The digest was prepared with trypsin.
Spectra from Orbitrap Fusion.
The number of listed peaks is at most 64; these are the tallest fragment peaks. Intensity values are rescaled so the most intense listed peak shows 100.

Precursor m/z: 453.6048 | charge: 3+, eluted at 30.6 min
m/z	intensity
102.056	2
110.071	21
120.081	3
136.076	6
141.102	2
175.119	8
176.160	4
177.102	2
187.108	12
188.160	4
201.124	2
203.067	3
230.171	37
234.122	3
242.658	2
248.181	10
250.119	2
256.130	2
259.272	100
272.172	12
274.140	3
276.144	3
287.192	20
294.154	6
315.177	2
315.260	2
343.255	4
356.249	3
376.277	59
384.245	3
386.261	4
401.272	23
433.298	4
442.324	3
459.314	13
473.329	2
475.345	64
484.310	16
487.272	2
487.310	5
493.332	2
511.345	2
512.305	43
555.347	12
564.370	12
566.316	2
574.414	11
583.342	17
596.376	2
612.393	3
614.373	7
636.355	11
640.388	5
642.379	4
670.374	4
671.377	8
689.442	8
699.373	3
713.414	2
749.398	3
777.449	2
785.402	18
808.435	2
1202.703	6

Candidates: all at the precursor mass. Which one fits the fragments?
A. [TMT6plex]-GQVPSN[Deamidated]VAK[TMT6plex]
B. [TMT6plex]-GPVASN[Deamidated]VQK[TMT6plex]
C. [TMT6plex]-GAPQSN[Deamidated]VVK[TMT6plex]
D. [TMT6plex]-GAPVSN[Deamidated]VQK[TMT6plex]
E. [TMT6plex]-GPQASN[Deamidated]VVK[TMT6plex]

[TMT6plex]-GPQASN[Deamidated]VVK[TMT6plex], option E.

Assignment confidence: secure, 99%
Ions assigned:
475.345	y2
376.277	y1
512.305	b3
230.171	whole tag
287.192	b1
785.402	b6
583.342	b4
484.310	a3
555.347	a4
574.414	y3
689.442	y4
642.379	a5
670.374	b5
356.249	a2
384.245	b2
203.067	int SN[Deamidated]
566.316	b4-NH3